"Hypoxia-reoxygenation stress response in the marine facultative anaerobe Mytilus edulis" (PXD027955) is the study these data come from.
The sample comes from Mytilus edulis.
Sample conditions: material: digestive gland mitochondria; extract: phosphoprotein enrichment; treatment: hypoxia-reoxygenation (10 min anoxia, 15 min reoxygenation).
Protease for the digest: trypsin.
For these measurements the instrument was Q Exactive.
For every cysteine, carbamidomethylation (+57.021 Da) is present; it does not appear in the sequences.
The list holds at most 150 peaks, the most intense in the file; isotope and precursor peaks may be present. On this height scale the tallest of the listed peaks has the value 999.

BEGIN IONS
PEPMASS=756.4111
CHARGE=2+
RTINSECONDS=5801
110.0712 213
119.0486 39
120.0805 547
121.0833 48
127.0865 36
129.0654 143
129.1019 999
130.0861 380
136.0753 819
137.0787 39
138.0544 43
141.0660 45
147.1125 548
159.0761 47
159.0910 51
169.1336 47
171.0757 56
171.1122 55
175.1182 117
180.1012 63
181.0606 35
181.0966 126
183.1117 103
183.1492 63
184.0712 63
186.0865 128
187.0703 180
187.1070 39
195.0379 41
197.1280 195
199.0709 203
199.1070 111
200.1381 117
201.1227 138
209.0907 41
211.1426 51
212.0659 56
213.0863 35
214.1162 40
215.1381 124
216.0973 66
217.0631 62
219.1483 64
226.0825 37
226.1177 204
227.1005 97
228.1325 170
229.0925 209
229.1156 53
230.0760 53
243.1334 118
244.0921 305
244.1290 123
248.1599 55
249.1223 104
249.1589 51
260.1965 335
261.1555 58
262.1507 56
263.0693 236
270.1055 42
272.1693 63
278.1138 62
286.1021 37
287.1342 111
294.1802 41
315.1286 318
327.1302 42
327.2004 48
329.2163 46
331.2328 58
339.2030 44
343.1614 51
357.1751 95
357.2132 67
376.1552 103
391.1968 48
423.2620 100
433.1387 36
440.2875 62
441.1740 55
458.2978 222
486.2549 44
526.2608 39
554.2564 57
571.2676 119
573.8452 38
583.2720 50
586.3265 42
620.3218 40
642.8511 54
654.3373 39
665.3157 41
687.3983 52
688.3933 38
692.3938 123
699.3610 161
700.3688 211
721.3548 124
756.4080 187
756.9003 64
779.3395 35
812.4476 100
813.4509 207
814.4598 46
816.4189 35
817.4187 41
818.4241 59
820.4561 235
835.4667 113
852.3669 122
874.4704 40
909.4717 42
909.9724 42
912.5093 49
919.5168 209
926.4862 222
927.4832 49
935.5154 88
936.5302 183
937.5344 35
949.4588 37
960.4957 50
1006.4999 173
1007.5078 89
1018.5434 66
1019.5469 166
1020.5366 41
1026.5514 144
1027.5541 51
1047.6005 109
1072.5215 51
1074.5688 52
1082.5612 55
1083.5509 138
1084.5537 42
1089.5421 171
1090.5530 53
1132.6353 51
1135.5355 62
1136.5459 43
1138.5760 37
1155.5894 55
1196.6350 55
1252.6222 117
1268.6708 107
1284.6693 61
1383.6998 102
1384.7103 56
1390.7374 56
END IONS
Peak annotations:
* 147.11 = y1 +K
* 260.20 = y2 +I
* 423.26 = y3 +Y
* 586.33 = y4 +Y
* 700.37 = y5 +N
* 813.45 = y6 +I
* 912.51 = y7 +V
* 1026.55 = y8 +N
* 1155.59 = y9 +E
* 1268.67 = y10 +I
* 1383.70 = y11 +D
* 244.13 = b2 +KD
* 357.21 = b3 +I
* 486.25 = b4 +E
* 699.36 = b6 +NV
* 812.45 = b7 +I
* 926.49 = b8 +N
* 1089.54 = b9 +Y
* 1252.62 = b10 +Y
* 129.10 = y1-H2O
* 130.09 = y1-NH3
* 1138.58 = y9-NH3
* 226.12 = b2-H2O
* 227.10 = b2-NH3
* 339.20 = b3-H2O
* 583.27 = b5-NH3
* 909.47 = b8-NH3
* 1072.52 = b9-NH3
* 329.22 = a3
* 756.41 = p++
* 327.20 = int. NVI
* 343.16 = int. ENV
* 357.18 = int. IEN
* 391.20 = int. INY
* 441.17 = int. NYY
* 554.26 = int. INYY
* 136.08 = imm(Y)
* 137.08 = imm(Y) isotope
* 814.46 = y6 isotope
* 927.48 = b8 isotope
* 1027.55 = y8 isotope
* 1090.55 = b9 isotope
* 1384.71 = y11 isotope
Possible identities:
  KDIENVINYYIK, secure
Mods: none; Theoretical neutral mass: 1510.8031 Da; Cleavages seen: 11 of 11; Protein: ABCA5 (MEDL_57467, A0A8S3UP62); Location: 1407-1418; Order not fixed by the main ion series: none
Apparently also in the isolation window: AGGEIM[+15.9949]TFDQLALK/2 at m/z 755.38, with b2 129.07, b3 186.09, b4 315.13, y3 331.23, y6 687.40, y8 935.52